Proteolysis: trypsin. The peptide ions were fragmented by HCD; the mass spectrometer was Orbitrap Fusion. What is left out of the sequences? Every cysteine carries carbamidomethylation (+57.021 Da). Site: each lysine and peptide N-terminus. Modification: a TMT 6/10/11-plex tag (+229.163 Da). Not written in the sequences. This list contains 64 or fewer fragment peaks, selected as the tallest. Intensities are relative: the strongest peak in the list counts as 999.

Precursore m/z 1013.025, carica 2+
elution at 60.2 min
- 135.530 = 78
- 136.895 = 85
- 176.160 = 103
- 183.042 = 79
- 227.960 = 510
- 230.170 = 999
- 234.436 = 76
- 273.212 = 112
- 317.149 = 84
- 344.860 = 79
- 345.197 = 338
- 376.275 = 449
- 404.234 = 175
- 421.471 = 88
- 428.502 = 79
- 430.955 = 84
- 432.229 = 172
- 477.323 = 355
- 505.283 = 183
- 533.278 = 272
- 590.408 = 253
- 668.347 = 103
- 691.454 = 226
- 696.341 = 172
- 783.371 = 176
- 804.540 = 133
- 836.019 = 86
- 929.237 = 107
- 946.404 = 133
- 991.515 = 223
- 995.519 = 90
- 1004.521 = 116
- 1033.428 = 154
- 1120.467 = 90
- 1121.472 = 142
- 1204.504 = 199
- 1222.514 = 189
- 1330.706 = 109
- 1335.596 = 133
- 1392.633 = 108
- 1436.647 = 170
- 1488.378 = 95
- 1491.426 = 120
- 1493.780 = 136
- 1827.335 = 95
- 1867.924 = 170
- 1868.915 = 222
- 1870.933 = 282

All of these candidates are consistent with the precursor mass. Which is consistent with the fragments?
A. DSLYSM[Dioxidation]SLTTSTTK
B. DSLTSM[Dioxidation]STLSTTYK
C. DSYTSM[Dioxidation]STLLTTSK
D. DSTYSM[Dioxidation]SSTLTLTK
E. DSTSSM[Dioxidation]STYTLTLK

Which one? D, DSTYSM[Dioxidation]SSTLTLTK.

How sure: 0.90
Fragment ions: 230.17: cleaved tag, 376.28: y1, 477.32: y2, 345.20: b1, 533.28: b3, 590.41: y3, 691.45: y4, 505.28: a3, 783.37: b5, 404.23: a2, 432.23: b2, 696.34: b4, 1033.43: b7, 804.54: y5, 946.40: b6, 1004.52: precursor-NH3²⁺, 668.35: a4, 1120.47: b8